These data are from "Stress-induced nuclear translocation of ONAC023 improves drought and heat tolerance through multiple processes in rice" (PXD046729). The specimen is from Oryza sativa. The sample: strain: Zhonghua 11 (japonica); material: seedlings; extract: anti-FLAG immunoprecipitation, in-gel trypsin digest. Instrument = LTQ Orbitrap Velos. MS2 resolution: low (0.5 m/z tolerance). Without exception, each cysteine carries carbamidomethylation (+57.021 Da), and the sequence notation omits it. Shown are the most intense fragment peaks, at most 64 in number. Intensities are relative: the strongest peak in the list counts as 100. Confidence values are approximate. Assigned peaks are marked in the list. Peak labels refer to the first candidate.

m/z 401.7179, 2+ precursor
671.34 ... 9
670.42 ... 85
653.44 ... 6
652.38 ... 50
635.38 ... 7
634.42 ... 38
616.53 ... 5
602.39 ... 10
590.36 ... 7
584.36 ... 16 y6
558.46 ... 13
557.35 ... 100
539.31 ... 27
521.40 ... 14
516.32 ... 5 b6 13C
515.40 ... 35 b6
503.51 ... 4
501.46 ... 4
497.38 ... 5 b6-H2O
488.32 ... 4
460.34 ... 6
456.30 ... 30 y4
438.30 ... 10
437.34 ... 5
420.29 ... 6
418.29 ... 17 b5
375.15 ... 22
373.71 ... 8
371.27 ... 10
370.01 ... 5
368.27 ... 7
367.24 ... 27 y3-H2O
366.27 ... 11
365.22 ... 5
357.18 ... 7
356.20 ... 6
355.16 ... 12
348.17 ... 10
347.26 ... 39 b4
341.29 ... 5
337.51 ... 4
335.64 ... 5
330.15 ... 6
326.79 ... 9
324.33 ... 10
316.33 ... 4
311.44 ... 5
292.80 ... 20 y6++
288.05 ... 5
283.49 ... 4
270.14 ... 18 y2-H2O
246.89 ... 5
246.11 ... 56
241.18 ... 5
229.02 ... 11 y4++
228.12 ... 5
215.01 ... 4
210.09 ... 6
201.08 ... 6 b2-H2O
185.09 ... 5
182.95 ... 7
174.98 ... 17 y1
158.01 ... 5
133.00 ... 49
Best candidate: M[Oxidation]AGAAPLR (fairly confident)
Chemical formula: C33H59N11O10S; Mass error: +5.6 ppm; Intensity explained: 25%; Bond coverage: 5 of 7; Order taken from the database: M1-A2, G3-A4